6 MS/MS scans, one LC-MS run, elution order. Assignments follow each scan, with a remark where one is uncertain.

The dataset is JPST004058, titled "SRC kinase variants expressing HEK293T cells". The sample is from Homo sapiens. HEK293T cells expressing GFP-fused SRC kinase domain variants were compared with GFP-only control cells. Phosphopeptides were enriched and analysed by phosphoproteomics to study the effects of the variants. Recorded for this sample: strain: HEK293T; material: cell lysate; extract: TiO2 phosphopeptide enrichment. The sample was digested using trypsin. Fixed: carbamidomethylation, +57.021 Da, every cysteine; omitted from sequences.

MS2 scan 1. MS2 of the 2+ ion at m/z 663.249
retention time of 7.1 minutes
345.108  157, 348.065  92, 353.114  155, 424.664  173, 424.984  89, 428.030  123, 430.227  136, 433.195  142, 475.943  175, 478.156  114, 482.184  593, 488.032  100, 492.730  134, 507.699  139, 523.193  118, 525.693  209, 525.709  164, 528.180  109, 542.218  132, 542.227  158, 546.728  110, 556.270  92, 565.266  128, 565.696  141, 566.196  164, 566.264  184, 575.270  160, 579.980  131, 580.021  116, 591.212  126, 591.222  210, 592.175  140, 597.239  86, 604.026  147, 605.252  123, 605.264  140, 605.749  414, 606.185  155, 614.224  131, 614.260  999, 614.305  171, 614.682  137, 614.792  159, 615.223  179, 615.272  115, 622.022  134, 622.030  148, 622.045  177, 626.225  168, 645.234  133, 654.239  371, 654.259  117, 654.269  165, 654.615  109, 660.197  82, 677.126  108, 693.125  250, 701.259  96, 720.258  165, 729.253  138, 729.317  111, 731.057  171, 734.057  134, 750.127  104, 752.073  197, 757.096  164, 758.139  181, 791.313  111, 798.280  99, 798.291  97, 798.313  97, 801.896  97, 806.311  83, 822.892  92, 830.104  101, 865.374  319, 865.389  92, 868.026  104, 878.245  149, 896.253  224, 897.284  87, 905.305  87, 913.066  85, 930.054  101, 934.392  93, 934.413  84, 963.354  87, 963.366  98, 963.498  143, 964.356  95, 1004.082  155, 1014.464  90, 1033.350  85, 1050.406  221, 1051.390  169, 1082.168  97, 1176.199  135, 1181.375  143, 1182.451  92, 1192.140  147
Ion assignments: 424.664 is y8^2+, 430.227 is y4, 433.195 is y9-98^2+, 478.156 is b5, 482.184 is y9^2+, 525.693 is y10^2+, 542.227 is y11-98^2+, 556.270 is y6-98, 591.222 is y11^2+, 597.239 is y5, 614.260 is parent-98^2+, 626.225 is y12-17^2+, 654.239 is parent-18^2+, 654.259 is y6, 729.253 is b8, 791.313 is y7, 798.280 is b9-98, 865.374 is y9-98, 878.245 is b9-18, 896.253 is b9, 963.354 is y9, 964.356 is y9 isotope, 1033.350 is y10-17, 1050.406 is y10
Likeliest peptide: GSMSN[Deamidated]GHGS[Phospho]PGEK
Chance of being right: 0.45

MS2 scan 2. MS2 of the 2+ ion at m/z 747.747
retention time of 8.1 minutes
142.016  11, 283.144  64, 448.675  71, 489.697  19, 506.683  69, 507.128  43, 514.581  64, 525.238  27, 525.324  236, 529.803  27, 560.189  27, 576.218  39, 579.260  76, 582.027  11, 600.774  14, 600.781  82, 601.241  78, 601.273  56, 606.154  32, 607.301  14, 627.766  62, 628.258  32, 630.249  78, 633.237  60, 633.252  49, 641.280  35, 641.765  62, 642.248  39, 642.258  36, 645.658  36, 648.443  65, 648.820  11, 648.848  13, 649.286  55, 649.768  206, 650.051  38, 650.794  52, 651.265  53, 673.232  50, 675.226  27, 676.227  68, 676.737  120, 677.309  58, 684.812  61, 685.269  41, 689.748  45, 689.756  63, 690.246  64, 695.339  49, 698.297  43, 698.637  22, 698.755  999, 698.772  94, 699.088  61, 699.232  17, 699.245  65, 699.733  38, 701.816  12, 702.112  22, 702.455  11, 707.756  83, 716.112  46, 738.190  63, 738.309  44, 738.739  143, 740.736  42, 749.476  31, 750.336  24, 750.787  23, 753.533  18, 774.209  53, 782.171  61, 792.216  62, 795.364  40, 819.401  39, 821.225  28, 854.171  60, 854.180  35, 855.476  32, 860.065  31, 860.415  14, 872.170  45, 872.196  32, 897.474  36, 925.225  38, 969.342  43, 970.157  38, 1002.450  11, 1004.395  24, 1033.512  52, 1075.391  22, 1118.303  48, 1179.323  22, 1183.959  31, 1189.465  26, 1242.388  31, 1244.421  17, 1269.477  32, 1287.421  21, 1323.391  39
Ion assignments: nothing assigned
Likeliest peptide: no confident match

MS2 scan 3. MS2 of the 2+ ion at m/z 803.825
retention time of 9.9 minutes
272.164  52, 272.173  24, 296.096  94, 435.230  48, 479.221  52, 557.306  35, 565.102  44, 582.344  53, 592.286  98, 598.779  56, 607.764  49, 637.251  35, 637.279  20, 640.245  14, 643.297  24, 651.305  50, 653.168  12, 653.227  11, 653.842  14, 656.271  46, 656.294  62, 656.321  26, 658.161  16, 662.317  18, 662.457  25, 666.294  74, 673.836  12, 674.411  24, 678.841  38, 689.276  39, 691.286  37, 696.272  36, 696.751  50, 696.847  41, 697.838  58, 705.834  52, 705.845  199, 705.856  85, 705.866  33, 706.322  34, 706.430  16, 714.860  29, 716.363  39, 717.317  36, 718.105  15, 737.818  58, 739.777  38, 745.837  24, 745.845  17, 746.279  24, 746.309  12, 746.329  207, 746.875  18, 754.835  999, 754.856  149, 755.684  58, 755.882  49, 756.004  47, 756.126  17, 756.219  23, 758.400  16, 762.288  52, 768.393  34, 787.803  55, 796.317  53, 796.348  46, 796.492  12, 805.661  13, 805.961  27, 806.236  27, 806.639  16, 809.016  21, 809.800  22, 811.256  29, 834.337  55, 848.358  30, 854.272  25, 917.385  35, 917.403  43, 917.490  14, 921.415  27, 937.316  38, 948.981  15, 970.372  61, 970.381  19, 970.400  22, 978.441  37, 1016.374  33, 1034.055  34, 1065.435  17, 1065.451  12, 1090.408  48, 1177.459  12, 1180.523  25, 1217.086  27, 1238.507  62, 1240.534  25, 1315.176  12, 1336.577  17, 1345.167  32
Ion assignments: 272.173 is y2, 296.096 is b2, 592.286 is b5, 607.764 is y10^2+, 637.279 is y5, 656.271 is y11^2+, 739.777 is y12^2+, 754.835 is parent-98^2+, 848.358 is y7, 917.385 is y8-98, 970.381 is b8
Likeliest peptide: KS[Phospho]PAKS[Phospho]PNPST[Phospho]PR
Chance of being right: 0.15
Next best: KS[Phospho]PAKS[Phospho]PNPS[Phospho]TPR, probability 0.10

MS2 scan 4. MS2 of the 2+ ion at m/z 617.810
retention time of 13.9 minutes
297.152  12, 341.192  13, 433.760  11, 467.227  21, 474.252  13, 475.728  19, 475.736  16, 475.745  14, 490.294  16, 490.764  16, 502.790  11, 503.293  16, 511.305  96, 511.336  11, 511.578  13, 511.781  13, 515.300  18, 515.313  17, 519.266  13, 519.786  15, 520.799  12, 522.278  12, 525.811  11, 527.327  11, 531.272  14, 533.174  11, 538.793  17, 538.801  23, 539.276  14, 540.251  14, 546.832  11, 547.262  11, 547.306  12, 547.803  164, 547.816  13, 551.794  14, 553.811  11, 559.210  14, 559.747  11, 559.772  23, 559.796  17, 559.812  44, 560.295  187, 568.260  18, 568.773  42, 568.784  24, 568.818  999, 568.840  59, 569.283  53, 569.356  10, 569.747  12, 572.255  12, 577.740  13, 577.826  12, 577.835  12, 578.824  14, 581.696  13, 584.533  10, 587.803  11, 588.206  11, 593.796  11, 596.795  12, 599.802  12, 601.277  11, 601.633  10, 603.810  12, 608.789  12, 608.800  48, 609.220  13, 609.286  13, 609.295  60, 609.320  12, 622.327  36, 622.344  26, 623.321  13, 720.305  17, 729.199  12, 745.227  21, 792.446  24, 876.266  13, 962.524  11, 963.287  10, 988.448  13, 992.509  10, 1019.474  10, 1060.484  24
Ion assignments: nothing assigned
Likeliest peptide: no reliable match

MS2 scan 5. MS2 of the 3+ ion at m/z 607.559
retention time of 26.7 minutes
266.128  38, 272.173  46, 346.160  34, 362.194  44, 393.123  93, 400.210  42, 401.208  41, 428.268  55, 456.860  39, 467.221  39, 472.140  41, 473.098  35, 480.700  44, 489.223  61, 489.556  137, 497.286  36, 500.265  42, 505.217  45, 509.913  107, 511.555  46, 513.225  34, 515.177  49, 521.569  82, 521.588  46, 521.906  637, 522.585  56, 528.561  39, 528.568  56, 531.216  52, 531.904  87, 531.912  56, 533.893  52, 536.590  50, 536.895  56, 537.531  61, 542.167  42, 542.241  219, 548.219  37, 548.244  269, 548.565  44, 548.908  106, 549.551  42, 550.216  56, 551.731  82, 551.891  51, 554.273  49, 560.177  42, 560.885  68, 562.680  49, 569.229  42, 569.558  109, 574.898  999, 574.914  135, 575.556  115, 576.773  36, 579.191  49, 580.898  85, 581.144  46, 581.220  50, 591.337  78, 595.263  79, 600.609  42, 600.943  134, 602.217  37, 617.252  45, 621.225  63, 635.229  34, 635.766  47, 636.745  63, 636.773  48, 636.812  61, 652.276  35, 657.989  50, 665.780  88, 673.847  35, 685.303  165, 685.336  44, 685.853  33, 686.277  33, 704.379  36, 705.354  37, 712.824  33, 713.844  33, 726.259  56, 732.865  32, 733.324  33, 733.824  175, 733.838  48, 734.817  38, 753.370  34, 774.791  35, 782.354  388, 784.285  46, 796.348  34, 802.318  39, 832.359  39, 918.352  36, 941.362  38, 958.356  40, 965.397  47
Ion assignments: 272.173 is y2, 393.123 is b3-98, 428.268 is y3, 473.098 is b3-18, 551.731 is y7^2+, 551.891 is y11^3+, 574.898 is parent-98^3+, 591.337 is y4, 617.252 is y8^2+, 621.225 is b5-98, 665.780 is y9^2+, 705.354 is y5-17, 726.259 is b10-98^2+, 774.791 is b11-98^2+, 965.397 is y6
Likeliest peptide: S[Phospho]RS[Phospho]PMHY[Phospho]MYRPR
Chance of being right: 0.75
Next best: S[Phospho]RS[Phospho]PMHYMY[Phospho]RPR, probability 0.05

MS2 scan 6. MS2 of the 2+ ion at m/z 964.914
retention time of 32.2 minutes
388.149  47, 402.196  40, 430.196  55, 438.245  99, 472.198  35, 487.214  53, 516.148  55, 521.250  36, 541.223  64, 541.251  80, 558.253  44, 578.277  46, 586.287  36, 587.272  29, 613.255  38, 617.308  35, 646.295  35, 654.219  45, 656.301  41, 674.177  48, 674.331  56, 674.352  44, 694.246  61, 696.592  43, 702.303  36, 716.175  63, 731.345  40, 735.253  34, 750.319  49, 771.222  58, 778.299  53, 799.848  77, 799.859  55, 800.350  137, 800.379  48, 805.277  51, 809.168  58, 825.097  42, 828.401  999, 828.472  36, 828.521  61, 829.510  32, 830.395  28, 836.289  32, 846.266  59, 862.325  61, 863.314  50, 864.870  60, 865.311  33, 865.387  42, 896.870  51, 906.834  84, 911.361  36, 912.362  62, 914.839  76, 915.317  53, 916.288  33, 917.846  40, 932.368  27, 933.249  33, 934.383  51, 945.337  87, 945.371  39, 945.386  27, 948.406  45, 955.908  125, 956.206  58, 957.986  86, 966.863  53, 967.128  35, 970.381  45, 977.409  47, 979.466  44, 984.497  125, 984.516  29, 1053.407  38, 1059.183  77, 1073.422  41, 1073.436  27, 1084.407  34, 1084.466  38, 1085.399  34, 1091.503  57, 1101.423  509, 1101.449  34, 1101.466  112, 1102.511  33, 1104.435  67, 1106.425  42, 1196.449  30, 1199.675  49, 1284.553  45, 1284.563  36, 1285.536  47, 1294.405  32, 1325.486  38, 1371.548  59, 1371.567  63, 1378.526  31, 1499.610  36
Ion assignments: 402.196 is a4, 430.196 is b4, 487.214 is b5, 541.223 is b6-17, 558.253 is b6, 674.331 is y5, 702.303 is b8, 731.345 is y6, 750.319 is y14^2+, 799.848 is y15^2+, 800.350 is y15^2+ isotope, 828.401 is y7, 945.337 is b9, 955.908 is parent-18^2+, 984.497 is y9, 1073.436 is a11, 1084.407 is b11-17, 1101.423 is b11, 1284.553 is y11, 1371.567 is y12, 1499.610 is y14
Likeliest peptide: NSEVGASGY[Phospho]GVPGPTWDR
Chance of being right: 0.99
Elemental formula: C80H118N23O31P | Theoretical neutral mass: 1927.8102 Da | Matched intensity: 42% | Organism: Homo sapiens | Specificity: one end was not made by the enzyme